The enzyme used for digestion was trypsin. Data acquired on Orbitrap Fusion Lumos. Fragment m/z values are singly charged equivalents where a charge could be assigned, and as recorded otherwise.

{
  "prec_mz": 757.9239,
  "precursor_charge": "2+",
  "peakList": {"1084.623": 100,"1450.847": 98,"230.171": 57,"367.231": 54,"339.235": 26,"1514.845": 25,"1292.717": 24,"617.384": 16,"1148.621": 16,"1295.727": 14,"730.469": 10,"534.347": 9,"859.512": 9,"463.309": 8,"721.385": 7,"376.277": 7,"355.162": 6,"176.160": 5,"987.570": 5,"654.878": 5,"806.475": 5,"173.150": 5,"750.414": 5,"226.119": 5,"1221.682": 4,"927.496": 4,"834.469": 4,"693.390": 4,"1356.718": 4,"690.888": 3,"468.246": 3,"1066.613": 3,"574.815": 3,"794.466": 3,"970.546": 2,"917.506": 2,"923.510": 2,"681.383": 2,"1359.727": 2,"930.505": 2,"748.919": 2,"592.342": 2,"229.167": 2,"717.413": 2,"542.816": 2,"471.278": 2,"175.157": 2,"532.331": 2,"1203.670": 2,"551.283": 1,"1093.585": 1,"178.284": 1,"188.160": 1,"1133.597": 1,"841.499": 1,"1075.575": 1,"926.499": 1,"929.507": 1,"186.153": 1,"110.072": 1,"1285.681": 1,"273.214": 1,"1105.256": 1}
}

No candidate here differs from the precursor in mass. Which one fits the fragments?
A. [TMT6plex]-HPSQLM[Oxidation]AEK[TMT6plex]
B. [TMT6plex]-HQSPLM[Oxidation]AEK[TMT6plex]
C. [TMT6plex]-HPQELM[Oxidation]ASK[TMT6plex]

Answer: C, [TMT6plex]-HPQELM[Oxidation]ASK[TMT6plex]. Matched b and y ions: 4 for A, 4 for B and 12 for C.

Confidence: 99%
Interpreted peaks: 1084.623 (y8-CH4SO), 230.171 (whole tag), 367.231 (b1), 339.235 (a1), 1514.845 (precursor), 617.384 (y4-CH4SO), 1148.621 (y8), 730.469 (y5-CH4SO), 534.347 (y3), 859.512 (y6-CH4SO), 463.309 (y2), 721.385 (b4), 376.277 (y1), 355.162 (int. PQE), 987.570 (y7-CH4SO), 806.475 (a5), 834.469 (b5), 693.390 (a4), 468.246 (int. PQEL), 574.815 (y8²⁺), 794.466 (y5), 917.506 (b6-CH4SO), 923.510 (y6), 681.383 (y4), 748.919 (precursor-H2O²⁺), 592.342 (b3), 542.816 (y8-CH4SO²⁺), 1075.575 (b8-CH4SO), 110.072 (Imm-H)